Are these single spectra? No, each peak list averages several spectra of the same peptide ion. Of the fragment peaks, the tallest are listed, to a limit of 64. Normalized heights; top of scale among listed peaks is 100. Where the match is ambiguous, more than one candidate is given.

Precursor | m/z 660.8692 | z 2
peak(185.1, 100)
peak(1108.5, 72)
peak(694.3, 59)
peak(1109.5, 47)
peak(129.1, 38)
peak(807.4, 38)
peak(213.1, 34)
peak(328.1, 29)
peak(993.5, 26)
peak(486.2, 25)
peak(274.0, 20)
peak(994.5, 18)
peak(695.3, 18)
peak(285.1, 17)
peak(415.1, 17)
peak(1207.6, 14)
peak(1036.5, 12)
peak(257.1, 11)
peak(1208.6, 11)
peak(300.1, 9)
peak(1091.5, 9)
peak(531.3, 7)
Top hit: IVDWLASNFKK
Conf.: 99%
Intensity explained: 88%
Bond coverage: 5 of 10
Residues the ladder does not order: A6-K11
Ion assignments:
- y1-H2O, 129.1
- a2, 185.1
- b2, 213.1
- y2-H2O, 257.1
- a3, 300.1
- b3, 328.1
- a4, 486.2
- y6, 694.3
- y6 isotope, 695.3
- y7, 807.4
- y8, 993.5
- y8 isotope, 994.5
- y9-NH3, 1091.5
- y9, 1108.5
- y9 isotope, 1109.5
- y10, 1207.6
- y10 isotope, 1208.6

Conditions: Sample source (organism): Zea mays. Which fragmentation method? HCD. Fragment tolerance: 0.5 m/z.